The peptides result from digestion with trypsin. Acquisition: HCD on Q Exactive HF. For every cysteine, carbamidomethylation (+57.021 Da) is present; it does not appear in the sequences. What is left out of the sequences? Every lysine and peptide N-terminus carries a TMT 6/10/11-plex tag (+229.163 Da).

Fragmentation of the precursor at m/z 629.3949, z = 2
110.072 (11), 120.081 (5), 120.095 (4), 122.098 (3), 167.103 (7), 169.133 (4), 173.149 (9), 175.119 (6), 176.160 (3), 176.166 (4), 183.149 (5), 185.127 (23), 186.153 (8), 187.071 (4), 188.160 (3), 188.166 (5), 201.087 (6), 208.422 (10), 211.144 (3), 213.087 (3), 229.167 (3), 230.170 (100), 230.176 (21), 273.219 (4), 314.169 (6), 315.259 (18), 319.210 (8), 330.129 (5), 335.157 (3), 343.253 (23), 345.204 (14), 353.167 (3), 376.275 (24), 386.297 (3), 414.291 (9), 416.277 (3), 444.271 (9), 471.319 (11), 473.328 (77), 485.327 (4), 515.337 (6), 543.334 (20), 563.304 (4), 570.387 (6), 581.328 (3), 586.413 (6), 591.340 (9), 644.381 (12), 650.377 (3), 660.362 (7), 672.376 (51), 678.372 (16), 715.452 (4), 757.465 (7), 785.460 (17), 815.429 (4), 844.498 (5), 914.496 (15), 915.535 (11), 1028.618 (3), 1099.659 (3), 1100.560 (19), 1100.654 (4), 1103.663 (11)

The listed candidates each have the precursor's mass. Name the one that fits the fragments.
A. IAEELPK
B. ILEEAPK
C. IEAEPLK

Which one? A, IAEELPK. Matched b and y ions: 11 for A, 5 for B and 7 for C.

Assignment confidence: secure
Ion assignments: 230.170 is cleaved tag, 315.259 is a1, 330.129 is int. AEE, 343.253 is b1, 376.275 is y1, 386.297 is a2, 414.291 is b2, 473.328 is y2, 515.337 is a3, 543.334 is b3, 586.413 is y3, 644.381 is a4, 672.376 is b4, 715.452 is y4, 757.465 is a5, 785.460 is b5, 844.498 is y5, 915.535 is y6